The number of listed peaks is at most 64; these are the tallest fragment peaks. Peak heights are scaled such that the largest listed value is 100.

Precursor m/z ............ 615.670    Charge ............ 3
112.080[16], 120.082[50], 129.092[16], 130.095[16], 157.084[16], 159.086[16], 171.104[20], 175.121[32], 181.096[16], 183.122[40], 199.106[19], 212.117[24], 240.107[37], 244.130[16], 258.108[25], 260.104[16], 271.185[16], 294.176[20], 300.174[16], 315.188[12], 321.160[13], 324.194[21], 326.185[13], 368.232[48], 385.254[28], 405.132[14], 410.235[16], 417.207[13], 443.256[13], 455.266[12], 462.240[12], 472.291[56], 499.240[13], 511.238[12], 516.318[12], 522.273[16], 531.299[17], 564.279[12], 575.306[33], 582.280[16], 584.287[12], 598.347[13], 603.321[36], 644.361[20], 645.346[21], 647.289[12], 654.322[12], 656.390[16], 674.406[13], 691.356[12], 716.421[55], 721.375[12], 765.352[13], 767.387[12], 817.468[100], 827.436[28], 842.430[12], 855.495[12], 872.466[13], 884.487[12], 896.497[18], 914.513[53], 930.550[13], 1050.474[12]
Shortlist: {"QEVKDALFPTLMSPLR": "99%"}
Mods: none
Chemical formula: C83H137N21O24S
Matched intensity: 45%
Protein match: Probable dual-specificity RNA methyltransferase RlmN (rlmN, Q8NP06)
Position in protein: 70-85
Protein's organism: Corynebacterium glutamicum
Order not shown by the fragments: Q1-E2, V3-L7, P14-L15
Annotation: 175.121: y1 | 385.254: y3 | 472.291: y4 | 603.321: y5 | 716.421: y6 | 817.468: y7 | 914.513: y8 | 531.299: y9^2 | 258.108: b2 | 368.232: y3-17 | 455.266: y4-17 | 896.497: y8-18 | 582.280: b5-18 | 654.322: b6-17 | 767.387: b7-17 | 827.436: b15-17^2 | 244.130: int. KD | 120.082: Imm-F

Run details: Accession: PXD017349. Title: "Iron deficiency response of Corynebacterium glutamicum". Material from Corynebacterium glutamicum ATCC 13032 was analysed. Proteins were cut into peptides with trypsin. Instrument for these spectra: TripleTOF 6600.